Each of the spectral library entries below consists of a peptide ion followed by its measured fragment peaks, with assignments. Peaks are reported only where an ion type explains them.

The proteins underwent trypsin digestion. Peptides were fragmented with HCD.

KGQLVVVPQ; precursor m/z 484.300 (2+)
70.066 35 Imm-P
72.081 17 Imm-V
84.045 11 Imm-Q-NH3
84.081 21 Imm-K-NH3
86.097 100 Imm-L/I
101.071 5 Imm-Q
129.066 2 y1-H2O
130.050 4 y1-NH3
147.076 15 y1
158.092 2 GQ-CO internal
186.087 2 GQ internal
197.128 2 VP internal
226.119 3 y2-H2O
227.102 4 y2-NH3
242.149 2 QL internal
244.129 30 y2
299.170 2 GQL internal
498.339 2 a5
526.336 3 b5
597.409 2 a6
625.403 3 b6
Estimated probability: 0.95